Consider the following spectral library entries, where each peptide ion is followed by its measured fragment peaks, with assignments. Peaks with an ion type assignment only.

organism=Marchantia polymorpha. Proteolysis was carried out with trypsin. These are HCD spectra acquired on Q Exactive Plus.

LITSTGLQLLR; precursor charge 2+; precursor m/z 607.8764
161.091  318 [internal-TS-CO]; 171.076  269 [internal-TS-H2O]; 175.118  834 [y1+]
187.144  206 [internal-IT-CO]; 189.086  458 [internal-TS]; 199.180  8037 [a2+]
215.139  291 [internal-IT]; 227.175  2961 [b2+]; 288.202  412 [y2+]
310.211  203 [b3-H2O+]; 328.222  569 [b3+]; 384.255  101 [y3-NH3+]
391.746  369 [y7-H2O++]; 397.245  189 [b4-H2O+]; 400.751  188 [y7++]
401.287  355 [y3+]; 529.345  765 [y4+]; 542.328  247 [y10-H2O++]
598.871  361 [precursor-H2O++]; 642.428  478 [y5+]; 699.449  2323 [y6+]
800.497  1941 [y7+]; 869.518  120 [y8-H2O+]; 887.528  2764 [y8+]
970.564  284 [y9-H2O+]; 988.576  10000 [y9+]; 1101.663  344 [y10+]
Conf.: very strong, 99%

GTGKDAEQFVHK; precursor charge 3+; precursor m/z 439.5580
101.071  2336 [immonium Q]; 101.108  698 [immonium K]; 102.055  3267 [immonium E]
110.071  7222 [immonium H]; 120.081  4055 [immonium F]; 129.102  10000 [y1-H2O+]
130.086  2307 [y1-NH3+]; 131.081  4998 [a2+]; 141.066  1096 [b2-H2O+]
147.113  4377 [y1+]; 159.076  3696 [b2+]; 186.123  2482 [internal-GK]
237.135  1941 [internal-VH]; 244.128  385 [internal-KD]; 265.657  502 [y4++]
266.160  2864 [y2-H2O+]; 284.171  4521 [y2+]; 301.150  766 [internal-GKD]
321.175  1461 [y5-NH3++]; 383.240  1865 [y3+]; 384.202  867 [internal-FVH]
420.550  1068 [y11+++]; 433.553  1127 [precursor-H2O+++]; 441.209  547 [b5-H2O+]
459.221  710 [b5+]; 512.247  588 [b6-H2O+]; 551.287  788 [y9++]
570.791  692 [y10-H2O++]; 571.286  1311 [y10-NH3++]; 579.798  2927 [y10++]
641.337  1453 [y5-NH3+]; 658.368  1178 [y5+]; 659.298  1119 [b7+]
858.447  388 [y7+]; 973.466  1282 [y8+]
Conf.: very strong, 99%

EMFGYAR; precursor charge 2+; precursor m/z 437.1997
102.055  623 [a1+]; 104.053  455 [immonium M]; 112.087  156 [immonium R-NH3]
120.081  10000 [immonium F]; 136.075  1184 [immonium Y]; 158.092  310 [y1-NH3+]
175.119  1720 [y1+]; 177.102  412 [internal-FG-CO]; 193.098  172 [internal-GY-CO]
205.096  410 [internal-FG]; 221.091  186 [internal-GY]; 229.129  720 [y2-NH3+]
233.095  2939 [a2+]; 243.080  421 [b2-H2O+]; 246.155  1995 [y2+]
261.090  716 [b2+]; 307.157  793 [y5++]; 368.161  213 [internal-FGY]
390.147  584 [b3-H2O+]; 392.192  251 [y3-NH3+]; 409.218  2004 [y3+]
447.170  239 [b4-H2O+]; 449.215  349 [y4-NH3+]; 466.240  8779 [y4+]
596.280  355 [y5-NH3+]; 613.308  7129 [y5+]; 744.351  284 [y6+]
Conf.: very strong, 99%

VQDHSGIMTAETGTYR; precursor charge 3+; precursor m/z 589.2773
101.071  335 [immonium Q]; 102.055  1808 [immonium E]; 104.053  4497 [immonium M]
110.071  356 [immonium H]; 136.076  1163 [immonium Y]; 145.096  1464 [internal-TA-CO]
158.092  274 [y1-NH3+]; 159.076  391 [internal-TG]; 173.091  2615 [internal-TA]
175.118  1976 [y1+]; 201.087  966 [internal-AE]; 215.084  845 [internal-MT-H2O]
228.132  537 [b2+]; 233.096  417 [internal-MT]; 244.091  368 [internal-QD]
253.093  362 [internal-DH]; 260.122  291 [internal-TGT]; 290.148  1118 [y5-H2O++]
302.134  421 [internal-TAE]; 304.128  369 [b6-NH3++]; 312.639  327 [b6++]
321.155  684 [y2-NH3+]; 338.181  1184 [y2+]; 343.161  322 [b3+]
346.176  310 [internal-IMT]; 369.183  487 [b7++]; 439.226  926 [y3+]
452.224  400 [a4+]; 462.215  600 [b4-H2O+]; 476.222  1987 [b9-H2O++]
478.235  416 [y4-H2O+]; 480.218  767 [b4+]; 485.226  687 [b9++]
496.250  6323 [y4+]; 506.233  325 [y9-H2O++]; 511.738  626 [b10-H2O++]
567.248  698 [b5+]; 579.283  508 [y5-H2O+]; 583.271  620 [precursor-H2O+++]
597.298  10000 [y5+]; 606.258  599 [b6-H2O+]; 624.275  1973 [b6+]
708.329  1831 [y6-H2O+]; 709.357  1759 [a7+]; 726.339  7036 [y6+]
737.356  6567 [b7+]; 779.361  901 [y7-H2O+]; 797.378  4797 [y7+]
868.396  2920 [b8+]; 880.410  747 [y8-H2O+]; 898.422  4033 [y8+]
951.432  1719 [b9-H2O+]; 1011.450  388 [y9-H2O+]; 1029.450  547 [y9+]
1040.472  748 [b10+]
Conf.: very strong, 99%

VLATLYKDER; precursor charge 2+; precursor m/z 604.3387
102.055  1643 [immonium E]; 112.087  1731 [immonium R-NH3]; 136.076  6182 [immonium Y]
175.118  4163 [y1+]; 185.165  10000 [a2+]; 213.159  8159 [b2+]
284.197  1192 [b3+]; 304.161  9192 [y2+]; 367.233  1215 [b4-H2O+]
385.249  1758 [b4+]; 462.743  2412 [y7++]; 489.249  1605 [y8-H2O++]
498.260  5460 [y8++]; 547.284  1453 [y4+]; 554.802  3456 [y9++]
710.346  6508 [y5+]; 823.422  2999 [y6+]; 904.502  2432 [b8+]
924.482  4762 [y7+]; 995.513  8551 [y8+]
Conf.: very strong, 99%

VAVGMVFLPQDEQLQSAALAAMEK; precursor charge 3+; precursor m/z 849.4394
101.071  2266 [immonium Q]; 102.055  565 [immonium E]; 104.053  775 [immonium M]
120.081  1169 [immonium F]; 129.102  981 [y1-H2O+]; 130.086  674 [y1-NH3+]
143.117  1399 [a2+]; 147.113  1975 [y1+]; 171.112  3667 [b2+]
198.124  634 [internal-PQ-CO]; 226.118  3965 [internal-PQ]; 228.134  989 [internal-AVG]
242.149  1445 [internal-QL]; 245.076  950 [internal-DE]; 247.143  770 [internal-VF]
256.165  726 [internal-AAL]; 258.144  1487 [y2-H2O+]; 270.180  1592 [b3+]
276.155  2269 [y2+]; 288.137  2328 [internal-VGM]; 327.201  1602 [b4+]
341.145  4919 [internal-PQD]; 359.174  3101 [internal-AVGM]; 360.226  634 [internal-VFL]
373.134  1112 [internal-QDE]; 387.206  1041 [internal-VGMV]; 407.195  3472 [y3+]
430.248  1638 [a5+]; 435.204  835 [internal-GMVF]; 454.228  972 [internal-LPQD]
458.241  5659 [b5+]; 470.187  3789 [internal-PQDE]; 478.232  4700 [y4+]
501.257  1445 [y10-H2O++]; 529.317  1039 [a6+]; 549.269  4961 [y5+]
557.311  2771 [b6+]; 598.244  5679 [internal-PQDEQ]; 621.827  559 [y12-H2O++]
662.352  3376 [y6+]; 676.386  674 [a7+]; 704.378  2932 [b7+]
711.329  3306 [internal-PQDEQL]; 733.389  4902 [y7+]; 789.469  872 [a8+]
804.428  3867 [y8+]; 817.462  4143 [b8+]; 856.420  836 [y16-H2O++]
856.913  2891 [y16-NH3++]; 865.423  6997 [y16++]; 865.924  10000 [y16++ iso1]
891.459  9087 [y9+]; 921.972  772 [y17++]; 1001.507  672 [y10-H2O+]
1002.493  2656 [y10-NH3+]; 1019.516  6206 [y10+]; 1132.601  2981 [y11+]
1260.652  818 [y12+]; 1261.664  894 [y12+ iso1]; 1504.729  842 [y14+]
1505.728  1075 [y14+ iso1]; 1729.844  724 [y16+]; 1730.842  931 [y16+ iso1]
Conf.: very strong, 99%